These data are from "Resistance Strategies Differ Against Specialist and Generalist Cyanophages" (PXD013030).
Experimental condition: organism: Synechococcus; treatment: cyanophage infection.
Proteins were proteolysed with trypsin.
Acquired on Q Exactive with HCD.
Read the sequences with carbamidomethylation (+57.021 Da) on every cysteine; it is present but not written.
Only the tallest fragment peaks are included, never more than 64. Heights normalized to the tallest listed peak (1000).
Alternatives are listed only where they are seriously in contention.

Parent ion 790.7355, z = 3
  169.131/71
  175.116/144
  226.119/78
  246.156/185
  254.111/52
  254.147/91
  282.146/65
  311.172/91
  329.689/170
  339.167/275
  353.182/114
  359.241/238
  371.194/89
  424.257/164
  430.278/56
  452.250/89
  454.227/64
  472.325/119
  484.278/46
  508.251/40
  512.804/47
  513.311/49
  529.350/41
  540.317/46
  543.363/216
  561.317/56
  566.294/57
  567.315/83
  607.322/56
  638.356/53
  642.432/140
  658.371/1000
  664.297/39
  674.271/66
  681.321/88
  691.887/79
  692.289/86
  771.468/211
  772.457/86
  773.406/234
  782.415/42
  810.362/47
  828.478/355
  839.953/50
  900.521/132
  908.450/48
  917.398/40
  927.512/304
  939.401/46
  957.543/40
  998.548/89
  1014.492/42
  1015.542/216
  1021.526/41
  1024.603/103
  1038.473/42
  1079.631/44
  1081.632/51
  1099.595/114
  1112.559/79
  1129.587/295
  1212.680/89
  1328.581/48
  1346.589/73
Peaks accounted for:
* 175.12 = y1
* 359.24 = y3
* 430.28 = y4
* 561.32 = y5
* 658.37 = y6
* 329.69 = y6 2+
* 828.48 = y8
* 1024.60 = y10
* 512.80 = y10 2+
* 839.95 = y17 2+
* 692.29 = b7
* 917.40 = b9
* 1346.59 = b14
* 782.42 = y16-H2O 2+
* 1328.58 = b14-H2O
* 664.30 = a7
* 311.17 = internal-GPVG
* 454.23 = internal-PQLD
Top hit: LGDDGSFPQLDGSGPVGIPMAALR, highly likely
Mods: none; Error: +6.8 ppm; Intensity explained: 37%; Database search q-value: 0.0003; Measured neutral mass: 2369.185 Da; Order not shown by the fragments: L1-F7, P8-Q9, L10-G14, P15-V16, G17-I18, A22-L23